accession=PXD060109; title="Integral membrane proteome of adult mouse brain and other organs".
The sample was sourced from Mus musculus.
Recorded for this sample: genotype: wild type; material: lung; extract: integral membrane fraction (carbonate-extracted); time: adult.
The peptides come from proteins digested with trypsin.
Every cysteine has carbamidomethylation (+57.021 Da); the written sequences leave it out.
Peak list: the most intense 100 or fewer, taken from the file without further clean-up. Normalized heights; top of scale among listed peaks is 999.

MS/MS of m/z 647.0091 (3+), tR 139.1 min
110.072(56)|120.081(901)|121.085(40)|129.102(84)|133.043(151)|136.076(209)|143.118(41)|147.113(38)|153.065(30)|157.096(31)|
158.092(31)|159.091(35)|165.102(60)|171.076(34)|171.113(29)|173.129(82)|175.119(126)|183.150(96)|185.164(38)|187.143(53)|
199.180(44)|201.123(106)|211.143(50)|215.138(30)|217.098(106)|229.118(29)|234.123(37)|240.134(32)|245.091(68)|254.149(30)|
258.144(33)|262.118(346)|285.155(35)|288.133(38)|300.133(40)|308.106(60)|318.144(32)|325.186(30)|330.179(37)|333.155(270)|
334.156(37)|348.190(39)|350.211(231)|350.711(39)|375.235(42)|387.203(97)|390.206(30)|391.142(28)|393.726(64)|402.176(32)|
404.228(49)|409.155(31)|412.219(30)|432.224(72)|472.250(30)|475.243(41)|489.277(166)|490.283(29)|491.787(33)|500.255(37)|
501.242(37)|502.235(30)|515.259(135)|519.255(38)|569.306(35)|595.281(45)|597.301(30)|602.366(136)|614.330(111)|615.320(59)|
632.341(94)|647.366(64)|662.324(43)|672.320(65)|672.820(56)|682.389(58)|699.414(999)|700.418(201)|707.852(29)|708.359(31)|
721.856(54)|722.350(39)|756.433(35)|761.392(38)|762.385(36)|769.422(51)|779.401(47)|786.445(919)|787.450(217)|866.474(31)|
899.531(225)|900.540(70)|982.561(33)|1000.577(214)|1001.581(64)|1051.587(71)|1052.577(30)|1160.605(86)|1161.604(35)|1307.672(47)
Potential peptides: {"FNAVSIFCTLSPLNSLR": 0.99}
Modifications: only the fixed ones
Formula: C87H139N23O25S
Error: +1.1 ppm
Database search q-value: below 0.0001
Order taken from the database: F1-N2, S15-L16
Annotated peaks:
699.414,y6
786.445,y7
120.081,immonium F
262.118,b2
333.155,b3
350.211,y6(2+)
899.531,y8
787.450,y7+i
1000.577,y9
700.418,y6+i
489.277,y4
133.043,immonium C(cam)
602.366,y5
175.119,y1
614.330,b6-H2O
201.123,internal SI
183.150,internal PL-CO
632.341,b6
1160.605,y10
173.129,internal SI-CO
432.224,b4
900.540,y8+i
245.091,b2-NH3
393.726,y7(2+)
1001.581,y9+i
308.106,internal FC
682.389,y6-NH3
187.143,internal TL-CO
769.422,y7-NH3
211.143,internal PL
404.228,a4
1307.672,y11
779.401,b7
375.235,y3
143.118,internal AV-CO
121.085,immonium F+i
350.711,y6(2+)+i
348.190,internal SIF
519.255,b5
761.392,b7-H2O
501.242,b5-H2O
234.123,a2
334.156,b3+i
330.179,internal SIF-H2O
762.385,b7-NH3
1161.604,y10+i
285.155,internal NAV
491.787,y9-H2O(2+)
982.561,y9-H2O
258.144,internal AVS
240.134,internal AVS-H2O
409.155,internal FCT
158.092,y1-NH3
325.186,internal PLN
412.219,internal SPLN
472.250,y4-NH3
215.138,internal TL
490.283,y4+i
171.113,internal AV
391.142,internal FCT-H2O